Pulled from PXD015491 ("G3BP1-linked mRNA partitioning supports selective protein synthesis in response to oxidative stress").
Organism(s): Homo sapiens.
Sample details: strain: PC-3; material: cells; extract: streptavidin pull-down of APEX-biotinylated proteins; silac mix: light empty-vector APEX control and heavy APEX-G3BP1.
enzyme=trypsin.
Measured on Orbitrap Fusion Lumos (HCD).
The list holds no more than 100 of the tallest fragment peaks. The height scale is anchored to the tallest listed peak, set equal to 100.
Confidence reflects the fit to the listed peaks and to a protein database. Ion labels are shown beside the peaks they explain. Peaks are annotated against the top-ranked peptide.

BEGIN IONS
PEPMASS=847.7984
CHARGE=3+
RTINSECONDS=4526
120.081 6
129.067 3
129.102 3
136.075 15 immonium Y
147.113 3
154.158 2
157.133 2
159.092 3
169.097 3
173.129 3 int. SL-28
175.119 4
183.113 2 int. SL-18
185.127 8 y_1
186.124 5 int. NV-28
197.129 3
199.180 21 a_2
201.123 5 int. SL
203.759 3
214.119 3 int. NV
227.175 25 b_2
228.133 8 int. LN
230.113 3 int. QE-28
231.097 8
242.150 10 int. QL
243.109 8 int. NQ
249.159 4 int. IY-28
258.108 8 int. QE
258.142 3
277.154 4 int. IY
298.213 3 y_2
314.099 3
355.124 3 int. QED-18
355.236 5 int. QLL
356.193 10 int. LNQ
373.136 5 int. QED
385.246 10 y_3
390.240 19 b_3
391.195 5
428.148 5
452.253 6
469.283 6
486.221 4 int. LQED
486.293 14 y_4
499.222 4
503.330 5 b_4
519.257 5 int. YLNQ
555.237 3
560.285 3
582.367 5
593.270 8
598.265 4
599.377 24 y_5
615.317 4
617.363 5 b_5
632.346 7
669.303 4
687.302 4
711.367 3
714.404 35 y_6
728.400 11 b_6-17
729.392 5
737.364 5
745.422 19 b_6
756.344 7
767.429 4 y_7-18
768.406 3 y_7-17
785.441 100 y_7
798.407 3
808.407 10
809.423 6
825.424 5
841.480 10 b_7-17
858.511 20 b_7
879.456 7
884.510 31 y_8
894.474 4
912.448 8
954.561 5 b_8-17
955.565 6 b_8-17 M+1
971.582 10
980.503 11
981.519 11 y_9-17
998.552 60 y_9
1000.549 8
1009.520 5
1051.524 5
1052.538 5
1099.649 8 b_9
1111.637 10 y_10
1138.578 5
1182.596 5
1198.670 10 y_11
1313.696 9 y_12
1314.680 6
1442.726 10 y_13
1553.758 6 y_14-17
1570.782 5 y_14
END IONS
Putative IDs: {"IIYLNQLLQEDSLNVADLTSLR[Label:13C(6)15N(4)]": "99%"}
Mass error: +0.3 ppm; Explained intensity: 72%; Bonds covered: 20 of 21; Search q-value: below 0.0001; Taxon: Homo sapiens; Order not shown by the fragments: none